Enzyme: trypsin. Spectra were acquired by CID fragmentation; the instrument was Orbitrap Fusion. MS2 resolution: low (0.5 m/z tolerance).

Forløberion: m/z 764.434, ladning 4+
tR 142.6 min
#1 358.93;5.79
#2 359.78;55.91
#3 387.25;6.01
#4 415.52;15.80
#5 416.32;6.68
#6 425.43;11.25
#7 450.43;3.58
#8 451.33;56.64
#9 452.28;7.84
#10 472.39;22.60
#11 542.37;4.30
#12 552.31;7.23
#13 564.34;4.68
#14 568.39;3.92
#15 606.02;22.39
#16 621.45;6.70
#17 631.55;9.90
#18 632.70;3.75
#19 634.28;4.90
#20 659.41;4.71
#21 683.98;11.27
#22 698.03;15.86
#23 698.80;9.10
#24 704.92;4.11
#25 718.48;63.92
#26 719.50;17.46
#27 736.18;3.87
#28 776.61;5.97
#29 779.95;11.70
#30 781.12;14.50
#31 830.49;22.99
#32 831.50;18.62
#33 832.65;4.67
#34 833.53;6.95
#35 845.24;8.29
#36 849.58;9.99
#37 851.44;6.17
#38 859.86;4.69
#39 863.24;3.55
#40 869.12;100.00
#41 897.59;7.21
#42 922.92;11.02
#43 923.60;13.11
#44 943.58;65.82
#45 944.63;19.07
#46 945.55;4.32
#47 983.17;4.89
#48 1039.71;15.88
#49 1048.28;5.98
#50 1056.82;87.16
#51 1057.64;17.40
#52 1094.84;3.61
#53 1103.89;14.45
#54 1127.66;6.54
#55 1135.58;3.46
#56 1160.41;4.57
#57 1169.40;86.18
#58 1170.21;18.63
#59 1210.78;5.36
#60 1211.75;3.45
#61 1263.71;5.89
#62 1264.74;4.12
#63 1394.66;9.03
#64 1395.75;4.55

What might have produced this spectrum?
(tmtpro)-GPTVGGGLPGIGVQGLEGNLQMPGIK(tmtpro), very high

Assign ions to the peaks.
y1 = 451.33 | y2 = 564.34 | y3 = 621.45 | y4 = 718.48 | y4++ = 359.78 | y5 = 849.58 | y5++ = 425.43 | y12++ = 781.12 | y13++ = 845.24 | y15++ = 922.92 | y18++ = 1056.82 | b4 = 659.41 | b7 = 830.49 | b8 = 943.58 | b8++ = 472.39 | b11 = 1210.78 | b11++ = 606.02 | b13++ = 683.98 | b15++ = 776.61 | b17++ = 897.59 | b19++ = 983.17 | b20++ = 1039.71 | b21++ = 1103.89 | b22++ = 1169.40 | b3-H2O = 542.37 | y9++ or a4 = 631.55 | y1 isotope = 452.28 | y4 isotope = 719.50 | b8 isotope = 944.63 | b11 isotope = 1211.75

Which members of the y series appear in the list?
y1, y2, y3, y4, y5, y12, y13, y15 and y18.